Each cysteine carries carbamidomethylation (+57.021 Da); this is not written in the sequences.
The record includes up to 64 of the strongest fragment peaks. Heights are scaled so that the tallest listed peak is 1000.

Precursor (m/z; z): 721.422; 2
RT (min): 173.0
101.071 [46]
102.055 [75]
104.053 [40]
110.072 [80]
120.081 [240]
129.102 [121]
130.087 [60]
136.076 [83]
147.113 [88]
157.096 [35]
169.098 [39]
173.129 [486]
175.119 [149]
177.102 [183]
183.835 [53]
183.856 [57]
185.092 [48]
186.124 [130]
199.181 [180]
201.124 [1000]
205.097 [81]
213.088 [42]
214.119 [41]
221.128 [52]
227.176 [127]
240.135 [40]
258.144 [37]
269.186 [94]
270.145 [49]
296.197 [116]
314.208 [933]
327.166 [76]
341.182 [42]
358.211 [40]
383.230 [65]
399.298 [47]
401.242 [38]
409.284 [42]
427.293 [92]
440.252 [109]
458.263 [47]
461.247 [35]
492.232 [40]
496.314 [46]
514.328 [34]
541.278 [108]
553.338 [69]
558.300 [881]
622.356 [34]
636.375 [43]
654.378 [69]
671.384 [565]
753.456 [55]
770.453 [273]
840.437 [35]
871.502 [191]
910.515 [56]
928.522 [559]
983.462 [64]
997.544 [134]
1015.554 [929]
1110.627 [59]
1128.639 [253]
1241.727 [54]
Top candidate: SILLSGTVLPSAQR
Est. probability: 0.65
Next best: SIILSGTVLPSAQR, probability 0.35
Fragment annotation (best match):
mz,ion
201.124,b2
314.208,b3
1015.554,y10
558.300,y5
671.384,y6
928.522,y9
173.129,a2
770.453,y7
1128.639,y11
871.502,y8
199.181,internal IL-CO
175.119,y1
997.544,y10-H2O
227.176,internal IL
296.197,b3-H2O
541.278,y5-NH3
427.293,b4
553.338,b6-H2O
654.378,b7-H2O
1110.627,y11-H2O
910.515,y9-H2O
753.456,b8-H2O
1241.727,y12
185.092,internal PS
399.298,a4
101.071,immonium Q
496.314,b5-H2O
409.284,b4-H2O
240.135,internal LSG-H2O
258.144,internal LSG
157.096,internal PS-CO
461.247,y4
514.328,b5

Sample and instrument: Origin (species): Homo sapiens. Sample details: material: high-grade serous ovarian tumour tissue; clinical group: high-grade serous ovarian cancer. The digest was prepared with trypsin. Fragmentation = HCD.